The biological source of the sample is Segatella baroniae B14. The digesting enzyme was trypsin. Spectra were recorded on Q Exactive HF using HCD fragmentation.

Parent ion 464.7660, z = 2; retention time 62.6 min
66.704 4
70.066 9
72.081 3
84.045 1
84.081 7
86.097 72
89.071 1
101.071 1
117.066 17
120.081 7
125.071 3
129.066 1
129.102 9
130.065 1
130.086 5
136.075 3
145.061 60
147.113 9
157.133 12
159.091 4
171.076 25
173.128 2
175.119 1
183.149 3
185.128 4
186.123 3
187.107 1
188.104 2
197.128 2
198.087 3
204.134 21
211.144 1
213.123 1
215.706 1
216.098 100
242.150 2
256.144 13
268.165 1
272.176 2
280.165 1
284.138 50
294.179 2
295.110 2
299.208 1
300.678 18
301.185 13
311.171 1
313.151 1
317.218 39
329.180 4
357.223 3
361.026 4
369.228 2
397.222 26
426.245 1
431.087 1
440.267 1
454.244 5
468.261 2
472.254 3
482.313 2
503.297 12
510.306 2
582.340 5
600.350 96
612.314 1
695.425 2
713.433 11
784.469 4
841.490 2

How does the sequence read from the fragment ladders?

Precursor m/z 464.7660 at 2+ works out to 927.517 Da neutral mass.

The y ions, taken from the C-terminus, build up from water plus a proton (19.018):
y1 147.113: +128.095 = K
y2 204.134: +57.021 = G
y3 317.218: +113.084 = L/I
y4 503.297: +186.079 = W
y5 600.350: +97.053 = P
y6 713.433: +113.083 = L/I
y7 784.469: +71.036 = A
y8 841.490: +57.021 = G
Mass difference, last y ion to MH+: 87.03 = S

b-ion ladder, read starting at the N-terminus, from a single proton (1.007):
b2 145.061: +144.054 = a gap, perhaps G + S
b3 216.098: +71.037 = A
b4 329.180: +113.082 = L/I
b6 612.314: +283.134 = a gap, perhaps P + W
From the end of the b ladder to the whole peptide (MH+, less water): 298.20 = residues not identified by this step

matched_peptide = SGALPWIGK; calculated_mass = 927.518 Da. Note that the steps do not separate L from I.

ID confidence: 0.99
Labelled peaks: 70.066: immonium P; 84.081: immonium K-NH3; 86.097: immonium L/I; 101.071: internal-GA-CO; 117.066: a2; 129.066: internal-GA; 129.102: y1-H2O; 130.086: y1-NH3; 145.061: b2; 147.113: y1; 157.133: internal-AL-CO; 159.091: immonium W; 183.149: internal-LP-CO; 185.128: internal-AL; 186.123: y2-H2O; 187.107: y2-NH3; 188.104: a3; 198.087: b3-H2O; 204.134: y2; 211.144: internal-LP; 216.098: b3; 242.150: internal-GAL; 256.144: internal-PW-CO; 284.138: internal-PW; 299.208: y3-H2O; 300.678: y5²⁺; 301.185: a4; 311.171: b4-H2O; 317.218: y3; 329.180: b4; 357.223: y6²⁺; 397.222: internal-LPW; 454.244: internal-PWIG; 468.261: internal-ALPW; 503.297: y4; 510.306: internal-LPWI; 600.350: y5; 612.314: b6; 713.433: y6; 784.469: y7; 841.490: y8